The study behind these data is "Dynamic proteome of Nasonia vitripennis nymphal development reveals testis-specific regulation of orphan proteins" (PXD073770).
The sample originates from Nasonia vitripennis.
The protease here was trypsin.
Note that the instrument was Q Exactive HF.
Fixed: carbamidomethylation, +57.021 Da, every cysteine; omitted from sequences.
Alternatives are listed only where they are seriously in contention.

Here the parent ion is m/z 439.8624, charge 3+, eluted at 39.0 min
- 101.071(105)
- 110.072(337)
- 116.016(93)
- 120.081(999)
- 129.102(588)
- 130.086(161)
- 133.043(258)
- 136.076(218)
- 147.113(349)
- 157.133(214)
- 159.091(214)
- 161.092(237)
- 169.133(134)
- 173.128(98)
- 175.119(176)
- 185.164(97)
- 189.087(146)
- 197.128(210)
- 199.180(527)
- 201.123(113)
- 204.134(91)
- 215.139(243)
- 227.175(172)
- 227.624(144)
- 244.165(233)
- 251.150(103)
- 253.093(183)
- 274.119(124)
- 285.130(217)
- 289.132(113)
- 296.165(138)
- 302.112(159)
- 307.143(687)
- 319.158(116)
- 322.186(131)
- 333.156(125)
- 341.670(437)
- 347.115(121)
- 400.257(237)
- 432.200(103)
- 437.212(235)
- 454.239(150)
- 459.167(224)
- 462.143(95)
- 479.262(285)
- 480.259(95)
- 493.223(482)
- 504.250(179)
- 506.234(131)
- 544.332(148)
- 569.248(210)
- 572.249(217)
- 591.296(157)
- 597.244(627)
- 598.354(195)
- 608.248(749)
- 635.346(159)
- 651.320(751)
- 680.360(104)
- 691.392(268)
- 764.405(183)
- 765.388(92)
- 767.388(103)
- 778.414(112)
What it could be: {"ALHDCIDWCK": "99%"}
Modifications: only the fixed ones
Calculated mass: 1316.5642 Da
Precursor error: +0.9 ppm
Share of listed intensity explained: 36%
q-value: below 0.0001
Protein's organism: Nasonia vitripennis
Precursor neutral mass: 1316.565 Da
Residues the ladder does not order: A1-H3
Fragment assignments: 147.11 y1, 307.14 y2, 493.22 y3, 608.25 y4, 322.19 b3, 437.21 b4, 597.24 b5, 129.10 y1-H2O, 130.09 y1-NH3, 289.13 y2-H2O, 157.13 a2, 569.25 a5, 462.14 int DWC, 110.07 imm(H), 133.04 imm(C(cam)), 159.09 imm(W)